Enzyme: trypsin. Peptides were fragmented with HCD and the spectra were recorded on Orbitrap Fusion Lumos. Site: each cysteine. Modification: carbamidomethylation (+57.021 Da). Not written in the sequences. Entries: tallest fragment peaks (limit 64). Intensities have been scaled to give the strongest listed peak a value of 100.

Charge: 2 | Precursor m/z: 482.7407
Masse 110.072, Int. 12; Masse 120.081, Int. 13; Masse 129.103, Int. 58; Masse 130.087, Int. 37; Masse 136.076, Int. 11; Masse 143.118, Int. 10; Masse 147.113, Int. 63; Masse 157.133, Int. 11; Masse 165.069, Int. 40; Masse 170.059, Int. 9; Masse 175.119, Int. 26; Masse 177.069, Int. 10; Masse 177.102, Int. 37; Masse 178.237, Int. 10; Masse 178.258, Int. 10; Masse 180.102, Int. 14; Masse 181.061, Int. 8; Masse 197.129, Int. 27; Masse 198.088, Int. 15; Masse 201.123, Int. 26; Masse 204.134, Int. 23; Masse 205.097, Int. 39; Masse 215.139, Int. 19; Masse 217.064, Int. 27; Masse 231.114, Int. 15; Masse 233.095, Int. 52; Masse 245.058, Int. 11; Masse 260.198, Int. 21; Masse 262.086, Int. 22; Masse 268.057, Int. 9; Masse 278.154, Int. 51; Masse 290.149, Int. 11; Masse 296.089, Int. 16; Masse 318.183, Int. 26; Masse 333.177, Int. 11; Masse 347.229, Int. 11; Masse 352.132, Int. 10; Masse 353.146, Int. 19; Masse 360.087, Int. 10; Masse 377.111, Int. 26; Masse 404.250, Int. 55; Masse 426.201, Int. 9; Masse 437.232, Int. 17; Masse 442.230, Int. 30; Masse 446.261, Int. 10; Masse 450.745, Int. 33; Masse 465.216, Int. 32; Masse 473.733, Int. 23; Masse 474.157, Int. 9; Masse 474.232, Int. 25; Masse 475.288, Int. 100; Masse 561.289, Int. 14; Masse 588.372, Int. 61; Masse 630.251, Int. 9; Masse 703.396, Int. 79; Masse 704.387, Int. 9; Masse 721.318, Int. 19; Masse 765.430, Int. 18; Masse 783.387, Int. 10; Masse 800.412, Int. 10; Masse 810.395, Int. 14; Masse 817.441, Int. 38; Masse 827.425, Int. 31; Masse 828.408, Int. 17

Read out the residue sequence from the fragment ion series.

In neutral form, the 2+ precursor at m/z 482.7407 has a mass of 963.467 Da.

y series (read from the C-terminus; start 19.018, water plus a proton):
y1 147.113: +128.095 = K
y2 260.198: +113.085 = L/I
y3 347.229: +87.031 = S
y4 404.250: +57.021 = G
y5 475.288: +71.038 = A
y6 588.372: +113.084 = L/I
y7 703.396: +115.024 = D
y8 817.441: +114.045 = N
What is left from the last y ion to MH+: 147.03 = M(+15.99)

The b ions, taken from the N-terminus, build up from a proton (1.007):
b2 262.086: +261.079 = a mass that would fit C(+57.02) + T, or M(+15.99) + N
b3 377.111: +115.025 = D

So the match is M(+15.99)NDLAGSLK, and its mass works out to 963.470 Da. Telling L from I takes more than these masses.

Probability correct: 99%
Annotation: {"129.103": "y1-H2O", "130.087": "y1-NH3", "147.113": "y1", "198.088": "b2-CH4SO", "245.058": "b2-NH3", "260.198": "y2", "262.086": "b2", "347.229": "y3", "360.087": "b3-NH3", "377.111": "b3", "404.250": "y4", "426.201": "b4-CH4SO", "450.745": "p-CH4SO^2", "473.733": "p-H2O^2", "474.232": "p-NH3^2", "475.288": "y5", "588.372": "y6", "703.396": "y7", "800.412": "y8-NH3", "817.441": "y8"}